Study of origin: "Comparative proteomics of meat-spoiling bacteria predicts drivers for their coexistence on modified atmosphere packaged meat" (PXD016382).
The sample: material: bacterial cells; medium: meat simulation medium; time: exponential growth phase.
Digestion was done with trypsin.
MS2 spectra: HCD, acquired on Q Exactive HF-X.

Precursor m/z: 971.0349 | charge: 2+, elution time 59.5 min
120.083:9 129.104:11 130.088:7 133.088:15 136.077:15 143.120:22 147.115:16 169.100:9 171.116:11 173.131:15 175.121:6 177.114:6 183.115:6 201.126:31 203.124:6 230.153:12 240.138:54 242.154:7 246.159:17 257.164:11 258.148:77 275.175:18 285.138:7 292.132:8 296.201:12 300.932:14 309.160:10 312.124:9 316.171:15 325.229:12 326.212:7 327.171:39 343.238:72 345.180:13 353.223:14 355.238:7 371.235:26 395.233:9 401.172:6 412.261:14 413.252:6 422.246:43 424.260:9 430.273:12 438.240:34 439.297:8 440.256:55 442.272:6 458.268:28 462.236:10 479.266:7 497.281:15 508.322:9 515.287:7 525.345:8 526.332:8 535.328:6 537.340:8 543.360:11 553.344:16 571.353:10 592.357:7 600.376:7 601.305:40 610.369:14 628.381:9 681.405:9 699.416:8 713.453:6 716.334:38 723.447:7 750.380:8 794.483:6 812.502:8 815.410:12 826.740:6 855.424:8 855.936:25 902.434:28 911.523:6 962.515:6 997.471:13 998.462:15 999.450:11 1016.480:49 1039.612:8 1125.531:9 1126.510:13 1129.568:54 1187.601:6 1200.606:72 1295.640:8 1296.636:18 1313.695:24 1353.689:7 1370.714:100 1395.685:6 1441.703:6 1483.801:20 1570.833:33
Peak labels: y1+ = 147.115 | y2+ = 275.175 | y3+ = 438.240 | y4+ = 601.305 | y5+ = 716.334 | y6+ = 815.410 | y7+ = 902.434 | y8+ = 1016.480 | y9+ = 1129.568 | y10+ = 1200.606 | y11+ = 1313.695 | y12+ = 1370.714 | y13+ = 1483.801 | y14+ = 1570.833 | b2+ = 201.126 | b3+ = 258.148 | b4+ = 371.235 | b5+ = 458.268 | b6+ = 571.353 | b7+ = 628.381 | b9+ = 812.502 | y1-H2O+ = 129.104 | y1-NH3+ = 130.088 | y2-H2O+ = 257.164 | y8-NH3+ = 999.450 | y12-NH3+ = 1353.689 | b2-H2O+ = 183.115 | b3-H2O+ = 240.138 | b4-H2O+ = 353.223 | b5-H2O+ = 440.256 | b6-H2O+ = 553.344 | b7-H2O+ = 610.369 | b8-H2O+ = 723.447 | b9-H2O+ = 794.483 | a2+ = 173.131 | a3+ = 230.153 | a4+ = 343.238 | a5+ = 430.273 | a6+ = 543.360 | a7+ = 600.376 | prec-NH3++ = 962.515 | int. GI-CO = 143.120 | int. GI = 171.116 | int. GLA = 242.154 | int. YQ = 292.132 | int. SGIS = 345.180 | int. IGLA = 355.238 | int. LALN = 412.261 | imm. Y = 136.077
Proposed peptides:
- LSGISIGLALNSVDYYQK (confidence 99%)
Modified residues: none; Chemical formula: C88H141N21O28; Mass error: +15.3 ppm; Backbone bonds with an ion: 16 of 17; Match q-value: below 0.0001; Protein match: CamS family sex pheromone protein (CKN69_01735, A0A2R7ZZA7); Position in protein: 171-188; Order not shown by the fragments: L1-S2